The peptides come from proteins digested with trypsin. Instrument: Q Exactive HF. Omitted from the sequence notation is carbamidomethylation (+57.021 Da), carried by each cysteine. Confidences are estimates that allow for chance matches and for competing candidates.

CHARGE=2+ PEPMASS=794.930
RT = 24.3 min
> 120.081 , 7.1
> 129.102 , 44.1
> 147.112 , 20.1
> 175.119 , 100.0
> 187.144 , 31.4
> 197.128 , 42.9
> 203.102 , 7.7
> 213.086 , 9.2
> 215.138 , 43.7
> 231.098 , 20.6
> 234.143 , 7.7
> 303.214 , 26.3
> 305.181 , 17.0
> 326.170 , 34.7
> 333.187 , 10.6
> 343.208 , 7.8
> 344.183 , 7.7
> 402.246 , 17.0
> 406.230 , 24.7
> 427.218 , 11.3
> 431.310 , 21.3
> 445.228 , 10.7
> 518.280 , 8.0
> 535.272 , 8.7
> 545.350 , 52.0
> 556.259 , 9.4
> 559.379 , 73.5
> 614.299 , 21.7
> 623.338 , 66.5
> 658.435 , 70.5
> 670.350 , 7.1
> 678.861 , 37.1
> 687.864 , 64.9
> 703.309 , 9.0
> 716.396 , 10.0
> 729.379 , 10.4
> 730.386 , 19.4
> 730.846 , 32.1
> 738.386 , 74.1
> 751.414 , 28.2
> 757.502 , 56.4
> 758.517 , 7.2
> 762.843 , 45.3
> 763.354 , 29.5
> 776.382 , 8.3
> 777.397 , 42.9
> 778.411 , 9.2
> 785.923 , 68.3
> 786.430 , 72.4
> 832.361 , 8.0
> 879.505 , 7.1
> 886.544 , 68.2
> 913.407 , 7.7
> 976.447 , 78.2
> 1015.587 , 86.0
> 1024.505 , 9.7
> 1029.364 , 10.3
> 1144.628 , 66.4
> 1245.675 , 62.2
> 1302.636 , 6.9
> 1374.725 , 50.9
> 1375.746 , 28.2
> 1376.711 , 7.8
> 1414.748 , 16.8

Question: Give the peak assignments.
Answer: 175.12 -> y1 +R, 303.21 -> y2 +K, 431.31 -> y3 +K, 545.35 -> y4 +N, 658.44 -> y5 +L, 757.50 -> y6 +V, 886.54 -> y7 +E, 1015.59 -> y8 +E, 1144.63 -> y9 +E, 1245.68 -> y10 +T, 623.34 -> y10^2, 1374.73 -> y11 +E, 687.86 -> y11^2, 738.39 -> y12^2 +T, 215.14 -> b2 +LT, 344.18 -> b3 +E, 445.23 -> b4 +T, 703.31 -> b6 +EE, 832.36 -> b7 +E, 1414.75 -> b12, 678.86 -> y11-H2O^2, 729.38 -> y12-H2O^2, 197.13 -> b2-H2O, 326.17 -> b3-H2O, 427.22 -> b4-H2O, 556.26 -> b5-H2O, 913.41 -> b8-H2O, 187.14 -> a2, 785.92 -> precursor-H2O^2, 203.10 -> int(TE-CO), 213.09 -> int(TE-H2O), 231.10 -> int(TE), 786.43 -> precursor-H2O^2+i

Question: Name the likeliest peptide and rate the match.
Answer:
  LTETEEEVLNKKR | confident

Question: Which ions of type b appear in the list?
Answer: b2, b3, b4, b6, b7 and b12.

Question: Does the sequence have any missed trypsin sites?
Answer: Uncut after K11 and K12; total 2.